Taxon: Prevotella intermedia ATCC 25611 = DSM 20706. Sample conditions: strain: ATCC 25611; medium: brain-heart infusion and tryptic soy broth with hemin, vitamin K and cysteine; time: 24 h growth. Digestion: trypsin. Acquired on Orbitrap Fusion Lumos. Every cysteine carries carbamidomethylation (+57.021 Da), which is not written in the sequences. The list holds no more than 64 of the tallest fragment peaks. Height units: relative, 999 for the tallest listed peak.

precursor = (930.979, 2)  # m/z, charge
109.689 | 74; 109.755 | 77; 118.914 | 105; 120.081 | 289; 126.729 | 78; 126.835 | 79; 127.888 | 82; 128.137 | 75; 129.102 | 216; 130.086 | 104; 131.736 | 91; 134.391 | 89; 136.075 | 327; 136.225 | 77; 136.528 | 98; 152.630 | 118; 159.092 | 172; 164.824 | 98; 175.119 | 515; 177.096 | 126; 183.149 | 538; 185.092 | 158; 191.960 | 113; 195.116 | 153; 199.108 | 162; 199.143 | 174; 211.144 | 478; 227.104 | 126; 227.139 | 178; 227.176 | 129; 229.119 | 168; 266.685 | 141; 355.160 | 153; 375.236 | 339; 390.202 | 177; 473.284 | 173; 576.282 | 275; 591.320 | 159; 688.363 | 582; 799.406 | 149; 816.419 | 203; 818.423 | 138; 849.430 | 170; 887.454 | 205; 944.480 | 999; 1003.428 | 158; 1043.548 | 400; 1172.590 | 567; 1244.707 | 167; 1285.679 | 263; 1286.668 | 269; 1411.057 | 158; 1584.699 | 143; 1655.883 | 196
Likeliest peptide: (+42.01)-ALYWLEVGAQPTDTVR (0.85)
PTMs: acetylation on the N-terminus | Chemical formula: C85H129N21O26 | Monoisotopic mass: 1859.9418 Da | Backbone bonds with an ion: 11 of 15 | Protein match: Small ribosomal subunit protein bS16 (rpsP, A0A2A6ECG5) | Residues: 56-71 | Protein's organism: Prevotella intermedia
Fragment annotation:
ion	m/z
imm. Y	136.08
imm. W	159.09
y1	175.12
internal PT	199.11
a2	199.14
b2	227.14
internal EV	229.12
y3	375.24
b3	390.20
b4	576.28
y6	688.36
y7	816.42
y8	887.45
y9	944.48
y10	1043.55
y11	1172.59
y12	1285.68